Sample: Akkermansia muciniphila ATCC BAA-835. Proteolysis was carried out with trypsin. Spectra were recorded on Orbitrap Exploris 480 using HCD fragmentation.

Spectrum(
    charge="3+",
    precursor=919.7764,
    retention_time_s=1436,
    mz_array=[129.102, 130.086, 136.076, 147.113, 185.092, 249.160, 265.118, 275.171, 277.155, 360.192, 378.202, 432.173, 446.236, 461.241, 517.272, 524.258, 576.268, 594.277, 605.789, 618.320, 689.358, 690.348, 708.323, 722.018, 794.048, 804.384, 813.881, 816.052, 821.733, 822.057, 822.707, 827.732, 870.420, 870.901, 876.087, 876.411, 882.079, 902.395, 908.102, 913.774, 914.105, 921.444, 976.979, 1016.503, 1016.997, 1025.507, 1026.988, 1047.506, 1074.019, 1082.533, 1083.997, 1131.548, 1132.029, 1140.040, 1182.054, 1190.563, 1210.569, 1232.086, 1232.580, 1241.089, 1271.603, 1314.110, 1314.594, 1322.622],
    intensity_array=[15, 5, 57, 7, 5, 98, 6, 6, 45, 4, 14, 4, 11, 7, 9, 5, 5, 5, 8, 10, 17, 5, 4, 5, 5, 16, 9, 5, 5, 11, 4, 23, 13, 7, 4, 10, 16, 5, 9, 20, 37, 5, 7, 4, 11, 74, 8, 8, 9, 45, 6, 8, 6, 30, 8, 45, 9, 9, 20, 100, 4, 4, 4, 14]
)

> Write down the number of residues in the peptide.
It has 25 residues.

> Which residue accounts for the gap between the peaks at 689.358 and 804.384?
Spacing 115.026 -> aspartate (D), residue mass 115.027.

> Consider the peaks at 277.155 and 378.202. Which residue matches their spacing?
The peaks are 101.047 apart, matching threonine (T) with residue mass 101.048.

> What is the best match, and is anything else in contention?
LYTTDNPNVLRMEYKDDATAGNGAK (prob. 99%)

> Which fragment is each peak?
1241.089 y23^2
249.160 a2
1025.507 y19^2
136.076 imm(Y)
1082.533 y20^2
277.155 b2
1190.563 y22^2
914.105 precursor-NH3^3
1140.040 y21^2
827.732 y23^3
1232.580 y23-NH3^2
913.774 precursor-H2O^3
689.358 y8
804.384 y9
882.079 y24^3
129.102 y1-H2O
378.202 b3
1322.622 y24^2
870.420 y16^2
446.236 y5
1016.997 y19-NH3^2
618.320 y7
1074.019 y20-NH3^2
1232.086 y23-H2O^2
517.272 y6
813.881 y15^2
1210.569 y12
1182.054 y22-NH3^2
605.789 y12^2
1047.506 y11
147.113 y1
976.979 y18^2
461.241 b4-H2O
275.171 y3
265.118 int(YT)
524.258 y11^2
576.268 b5-H2O
794.048 y22^3
594.277 b5
902.395 b8-NH3
130.086 y1-NH3
360.192 b3-H2O
1016.503 y19-H2O^2
708.323 b6
432.173 int(TTDN)
1314.110 y24-NH3^2